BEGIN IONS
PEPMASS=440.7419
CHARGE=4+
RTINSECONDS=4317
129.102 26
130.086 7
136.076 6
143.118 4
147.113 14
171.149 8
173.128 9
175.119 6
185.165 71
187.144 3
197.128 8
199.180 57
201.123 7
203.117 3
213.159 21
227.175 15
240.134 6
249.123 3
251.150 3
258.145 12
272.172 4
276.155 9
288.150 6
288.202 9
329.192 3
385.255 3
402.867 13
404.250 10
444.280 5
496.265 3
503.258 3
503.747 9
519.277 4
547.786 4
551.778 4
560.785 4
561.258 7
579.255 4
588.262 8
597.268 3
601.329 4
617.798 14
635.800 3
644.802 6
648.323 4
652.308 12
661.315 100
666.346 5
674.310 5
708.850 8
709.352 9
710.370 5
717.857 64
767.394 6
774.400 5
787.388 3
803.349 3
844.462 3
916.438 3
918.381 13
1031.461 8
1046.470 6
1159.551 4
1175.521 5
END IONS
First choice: VIILSLDRSDEDKEK
Confidence in the match: 0.99
Next best: none
Modified residues: none
Theoretical neutral mass: 1758.9363 Da
Backbone bonds with an ion: 11 of 14
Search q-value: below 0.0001
Neutral mass: 1758.938 Da
Explained peaks: 147.113: y1, 276.155: y2, 404.250: y3, 519.277: y4, 648.323: y5, 503.747: y8(2+), 561.258: y9(2+), 617.798: y10(2+), 661.315: y11(2+), 717.857: y12(2+), 774.400: y13(2+), 213.159: b2, 129.102: y1-H2O, 130.086: y1-NH3, 258.145: y2-H2O, 652.308: y11-H2O(2+), 708.850: y12-H2O(2+), 185.165: a2, 173.128: int(LS-CO), 199.180: int(II-CO), 201.123: int(LS), 227.175: int(II), 709.352: y12-H2O(2+) iso1

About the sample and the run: Species listed for the study: Homo sapiens and Mus musculus. Protein cleavage by trypsin. MS used: Q Exactive.